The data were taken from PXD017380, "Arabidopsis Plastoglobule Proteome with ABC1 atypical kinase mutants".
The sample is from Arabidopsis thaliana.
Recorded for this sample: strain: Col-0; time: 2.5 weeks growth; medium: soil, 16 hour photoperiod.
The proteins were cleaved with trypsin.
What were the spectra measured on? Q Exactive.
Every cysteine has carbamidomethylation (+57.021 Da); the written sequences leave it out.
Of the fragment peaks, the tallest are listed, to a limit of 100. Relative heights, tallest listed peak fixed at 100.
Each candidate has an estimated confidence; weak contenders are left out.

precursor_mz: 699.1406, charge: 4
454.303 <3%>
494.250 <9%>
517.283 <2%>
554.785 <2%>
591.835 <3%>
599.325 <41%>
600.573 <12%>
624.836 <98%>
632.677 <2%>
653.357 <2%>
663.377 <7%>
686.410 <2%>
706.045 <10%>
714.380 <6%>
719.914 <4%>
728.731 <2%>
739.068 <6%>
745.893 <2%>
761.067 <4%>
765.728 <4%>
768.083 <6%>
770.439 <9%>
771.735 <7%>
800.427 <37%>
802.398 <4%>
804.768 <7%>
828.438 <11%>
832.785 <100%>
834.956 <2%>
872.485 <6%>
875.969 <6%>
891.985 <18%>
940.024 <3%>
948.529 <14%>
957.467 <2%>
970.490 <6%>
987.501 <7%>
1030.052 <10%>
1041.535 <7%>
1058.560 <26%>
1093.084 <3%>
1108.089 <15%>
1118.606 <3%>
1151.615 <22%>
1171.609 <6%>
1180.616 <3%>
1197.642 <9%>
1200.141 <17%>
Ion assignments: 987.501 is y8, 494.250 is y8(2+), 1197.642 is y10 +PI, 599.325 is y10(2+), 663.377 is y11(2+) +K, 719.914 is y12(2+) +L, 770.439 is y13(2+) +T, 834.956 is y14(2+) +E, 891.985 is y15(2+) +N, 948.529 is y16(2+) +I, 632.677 is y16(3+), 1030.052 is y17(2+) +Y, 1058.560 is y18(2+) +G, 706.045 is y18(3+), 1108.089 is y19(2+) +V, 739.068 is y19(3+), 1151.615 is y20(2+) +S, 768.083 is y20(3+), 1200.141 is y21(2+) +P, 800.427 is y21(3+), 832.785 is y22(3+) +P, 624.836 is y22(4+), 970.490 is y8-NH3, 1180.616 is y10-NH3, 940.024 is y16-NH3(2+)
Assignment: ALIPPSVGYINETLKPIPEEFGPRR
Reliability: confident, 99%
Runners-up: none in contention
Molecular formula: C129H205N33O36
Explained intensity: 82%
Bonds covered: 14 of 24
Observed mass: 2792.533 Da
Order not shown by the fragments: A1-I3, P16-I17, P18-R25